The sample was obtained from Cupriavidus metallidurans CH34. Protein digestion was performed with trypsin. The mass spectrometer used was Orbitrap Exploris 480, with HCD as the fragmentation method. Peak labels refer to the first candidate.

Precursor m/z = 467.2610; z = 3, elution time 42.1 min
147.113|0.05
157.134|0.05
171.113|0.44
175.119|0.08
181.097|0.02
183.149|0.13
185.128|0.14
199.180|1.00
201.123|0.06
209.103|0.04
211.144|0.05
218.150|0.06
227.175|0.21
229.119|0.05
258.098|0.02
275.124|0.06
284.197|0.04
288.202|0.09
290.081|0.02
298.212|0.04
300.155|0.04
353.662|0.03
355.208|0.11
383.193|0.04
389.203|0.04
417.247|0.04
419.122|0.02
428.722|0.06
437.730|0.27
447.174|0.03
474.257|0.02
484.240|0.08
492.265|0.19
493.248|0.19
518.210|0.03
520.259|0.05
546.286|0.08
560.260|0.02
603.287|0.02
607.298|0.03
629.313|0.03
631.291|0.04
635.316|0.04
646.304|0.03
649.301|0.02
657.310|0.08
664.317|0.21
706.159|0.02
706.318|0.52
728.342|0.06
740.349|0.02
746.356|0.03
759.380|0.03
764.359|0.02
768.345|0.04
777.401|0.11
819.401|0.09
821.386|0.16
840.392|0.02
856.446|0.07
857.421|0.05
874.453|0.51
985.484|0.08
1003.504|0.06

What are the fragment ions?
147.11: y1 +K | 218.15: y2 +A | 355.21: y3 +H | 492.27: y4 +H | 607.30: y5 +D | 664.32: y6 +G | 777.40: y7 +L | 389.20: y7++ | 874.45: y8 +P | 437.73: y8++ | 1003.50: y9 +E | 227.18: b2 +II | 298.21: b3 +A | 201.12: y2-NH3 | 474.26: y4-H2O | 646.30: y6-H2O | 856.45: y8-H2O | 857.42: y8-NH3 | 428.72: y8-H2O++ | 985.48: y9-H2O | 493.25: y9-H2O++ | 199.18: a2 | 157.13: internal IA-CO | 171.11: internal AV | 183.15: internal PL-CO | 185.13: internal IA | 209.10: internal HA | 211.14: internal PL | 229.12: internal VE | 275.12: internal HH | 284.20: internal IAV | 300.16: internal AVE | 383.19: internal PLGD | 447.17: internal GDHH | 657.31: internal PLGDHH

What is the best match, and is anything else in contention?
IIAVEPLGDHHAK (firm)

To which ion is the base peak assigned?
For m/z 199.180, the assignment is a2: the first 2 residues (II), charge 1+, minus CO.

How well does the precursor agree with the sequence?
The error is -0.6 ppm relative to the theoretical m/z of 467.2613.

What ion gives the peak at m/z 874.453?
What appears at m/z 874.453 is y8, namely the last 8 residues (PLGDHHAK), charge 1+.

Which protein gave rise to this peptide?
DNA-directed RNA polymerase subunit alpha (rpoA, Q1LI63), residues 10 to 22.